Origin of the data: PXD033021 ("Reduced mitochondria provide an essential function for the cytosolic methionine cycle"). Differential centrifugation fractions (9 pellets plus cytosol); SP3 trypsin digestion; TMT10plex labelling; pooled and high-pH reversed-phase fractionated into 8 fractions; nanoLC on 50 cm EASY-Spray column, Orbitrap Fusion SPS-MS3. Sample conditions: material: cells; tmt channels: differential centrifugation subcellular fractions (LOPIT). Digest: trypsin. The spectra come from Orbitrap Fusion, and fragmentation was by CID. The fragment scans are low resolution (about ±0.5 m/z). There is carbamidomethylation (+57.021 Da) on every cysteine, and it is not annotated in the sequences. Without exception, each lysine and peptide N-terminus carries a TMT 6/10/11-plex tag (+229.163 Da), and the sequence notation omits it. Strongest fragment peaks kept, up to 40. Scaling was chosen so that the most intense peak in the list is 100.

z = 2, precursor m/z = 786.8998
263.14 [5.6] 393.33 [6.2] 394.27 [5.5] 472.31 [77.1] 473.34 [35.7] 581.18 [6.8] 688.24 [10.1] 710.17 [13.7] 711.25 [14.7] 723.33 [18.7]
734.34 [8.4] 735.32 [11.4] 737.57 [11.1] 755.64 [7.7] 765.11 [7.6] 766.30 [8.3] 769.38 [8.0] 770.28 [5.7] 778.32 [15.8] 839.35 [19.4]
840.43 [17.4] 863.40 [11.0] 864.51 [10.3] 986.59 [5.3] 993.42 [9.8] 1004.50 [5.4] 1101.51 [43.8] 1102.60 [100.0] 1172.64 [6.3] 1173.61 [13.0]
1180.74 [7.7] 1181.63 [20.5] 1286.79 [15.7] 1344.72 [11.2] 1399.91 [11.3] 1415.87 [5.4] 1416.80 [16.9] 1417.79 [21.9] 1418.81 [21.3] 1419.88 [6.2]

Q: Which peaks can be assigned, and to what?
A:
m/z 472.31: y4
m/z 734.34: y6
m/z 863.40: y7
m/z 393.33: b1
m/z 581.18: b3
m/z 710.17: b4
m/z 839.35: b5
m/z 986.59: b6
m/z 1101.51: b7
m/z 1172.64: b8

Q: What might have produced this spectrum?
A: YGMEEFDALLR (confidence 99%)

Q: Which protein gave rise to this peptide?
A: Uncharacterized protein (PAPYR_3089, A0ABQ8URW2), residues 497 to 507.

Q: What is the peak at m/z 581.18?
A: The ion b3 accounts for m/z 581.18: the first 3 residues (YGM), charge 1+.

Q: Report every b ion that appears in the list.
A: b1, b3, b4, b5, b6, b7 and b8.

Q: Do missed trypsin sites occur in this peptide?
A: No missed cleavages.